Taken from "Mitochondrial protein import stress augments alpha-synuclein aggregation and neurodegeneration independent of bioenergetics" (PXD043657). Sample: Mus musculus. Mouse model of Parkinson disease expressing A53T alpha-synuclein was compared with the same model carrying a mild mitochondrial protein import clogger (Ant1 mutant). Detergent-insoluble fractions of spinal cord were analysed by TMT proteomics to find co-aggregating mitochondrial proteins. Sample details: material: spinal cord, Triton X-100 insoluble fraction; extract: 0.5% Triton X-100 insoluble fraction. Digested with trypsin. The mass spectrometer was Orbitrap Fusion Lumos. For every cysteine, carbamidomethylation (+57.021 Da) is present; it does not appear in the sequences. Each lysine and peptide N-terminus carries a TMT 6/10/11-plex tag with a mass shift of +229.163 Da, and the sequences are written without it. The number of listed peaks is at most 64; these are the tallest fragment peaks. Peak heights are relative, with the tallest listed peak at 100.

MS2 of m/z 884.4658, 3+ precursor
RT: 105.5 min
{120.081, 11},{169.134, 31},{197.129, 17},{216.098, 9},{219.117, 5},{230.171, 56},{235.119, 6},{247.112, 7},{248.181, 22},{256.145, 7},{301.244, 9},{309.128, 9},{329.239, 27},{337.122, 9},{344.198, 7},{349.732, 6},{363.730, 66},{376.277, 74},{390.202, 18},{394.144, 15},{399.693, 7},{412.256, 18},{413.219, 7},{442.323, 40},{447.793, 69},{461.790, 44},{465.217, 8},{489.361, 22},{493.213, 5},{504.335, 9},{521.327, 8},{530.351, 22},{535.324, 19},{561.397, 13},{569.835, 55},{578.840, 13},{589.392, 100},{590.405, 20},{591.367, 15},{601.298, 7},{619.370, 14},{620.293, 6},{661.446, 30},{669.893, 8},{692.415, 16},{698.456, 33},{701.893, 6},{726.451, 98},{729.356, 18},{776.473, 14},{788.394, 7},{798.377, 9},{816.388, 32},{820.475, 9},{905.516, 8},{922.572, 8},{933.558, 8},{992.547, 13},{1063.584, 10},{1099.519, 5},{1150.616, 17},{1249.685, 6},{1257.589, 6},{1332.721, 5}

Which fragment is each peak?
| m/z | ion |
|---|---|
| 376.277 | y1+ +K |
| 504.335 | y2+ +Q |
| 591.367 | y3+ +S |
| 692.415 | y4+ +T |
| 820.475 | y5+ +Q |
| 933.558 | y6+ +L |
| 390.202 | b1+ +C |
| 601.298 | b4+ +PGG |
| 729.356 | b5+ +Q |
| 816.388 | b6+ +S |
| 1099.519 | b8+ +PW |
| 1257.589 | b10+ +TG |
| 798.377 | b6-H2O+ |
| 788.394 | a6+ |
| 120.081 | immonium F |
| 230.171 | intact tag |

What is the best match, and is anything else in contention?
CPGGQSPWTGVSQFLQTSQK [high, 99%]
Further peaks fit a co-eluting peptide: VIFHPVFSVM[Oxidation]VSASEDATIK, charge 3, m/z 884.49; its peaks: b2+ 442.323, y2+ 489.361, b3+ 589.392, y3+ 590.405, y4+ 661.446, b4+ 726.451, y5+ 776.473, y6+ 905.516, b6+ 922.572, y7+ 992.547, y8+ 1063.584, y9+ 1150.616, y10+ 1249.685